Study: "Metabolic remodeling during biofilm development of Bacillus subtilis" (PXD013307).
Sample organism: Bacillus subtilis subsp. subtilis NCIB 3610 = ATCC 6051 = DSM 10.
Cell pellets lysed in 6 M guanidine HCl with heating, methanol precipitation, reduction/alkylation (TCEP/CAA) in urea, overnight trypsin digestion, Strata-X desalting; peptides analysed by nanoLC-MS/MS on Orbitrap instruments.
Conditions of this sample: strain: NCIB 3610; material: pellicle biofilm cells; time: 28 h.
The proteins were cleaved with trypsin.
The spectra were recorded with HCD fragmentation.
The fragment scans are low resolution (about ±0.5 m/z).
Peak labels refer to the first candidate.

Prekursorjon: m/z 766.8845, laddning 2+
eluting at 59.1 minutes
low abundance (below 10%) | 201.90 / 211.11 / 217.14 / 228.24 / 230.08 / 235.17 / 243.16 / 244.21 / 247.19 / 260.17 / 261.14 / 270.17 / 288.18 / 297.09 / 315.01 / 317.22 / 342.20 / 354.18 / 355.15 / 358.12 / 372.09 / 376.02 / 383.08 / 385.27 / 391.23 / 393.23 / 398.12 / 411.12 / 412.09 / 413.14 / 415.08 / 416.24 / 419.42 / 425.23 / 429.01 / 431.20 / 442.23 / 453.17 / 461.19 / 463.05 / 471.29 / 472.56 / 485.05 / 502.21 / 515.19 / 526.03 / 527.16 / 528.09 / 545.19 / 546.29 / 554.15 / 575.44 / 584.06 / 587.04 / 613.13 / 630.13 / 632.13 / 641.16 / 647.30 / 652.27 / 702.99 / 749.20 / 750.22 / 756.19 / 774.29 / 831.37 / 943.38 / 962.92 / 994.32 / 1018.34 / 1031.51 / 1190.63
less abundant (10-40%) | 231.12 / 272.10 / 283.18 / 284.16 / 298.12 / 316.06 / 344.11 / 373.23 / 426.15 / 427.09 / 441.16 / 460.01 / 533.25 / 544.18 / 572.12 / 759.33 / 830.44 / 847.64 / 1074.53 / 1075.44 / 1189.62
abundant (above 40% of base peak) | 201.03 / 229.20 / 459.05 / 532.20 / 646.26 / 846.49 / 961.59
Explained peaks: 288.18 -> y2 +LR; 532.20 -> y4 +PF; 646.26 -> y5 +N; 759.33 -> y6 +L; 846.49 -> y7 +S; 961.59 -> y8 +D; 1074.53 -> y9 +L; 1189.62 -> y10 +D; 229.20 -> b2 +DI; 344.11 -> b3 +D; 459.05 -> b4 +D; 572.12 -> b5 +L; 774.29 -> b7 +DS; 270.17 -> y2-18; 943.38 -> y8-18; 211.11 -> b2-18; 441.16 -> b4-18; 554.15 -> b5-18; 756.19 -> b7-18; 201.03 -> a2; 316.06 -> a3; 431.20 -> a4; 544.18 -> a5; 460.01 -> b4 isotope; 533.25 -> y4 isotope; 647.30 -> y5 isotope; 847.64 -> y7 isotope; 1075.44 -> y9 isotope; 1190.63 -> y10 isotope
Potential peptides:
#1 DIDDLDSLNPFLR (almost certain, 99%)
Modifications: none; Calculated monoisotopic mass: 1531.7518 Da; Intensity explained: 56%; Bond coverage: 9 of 12; Source protein: Proline dehydrogenase 2 (putB, P94390); Species: Bacillus subtilis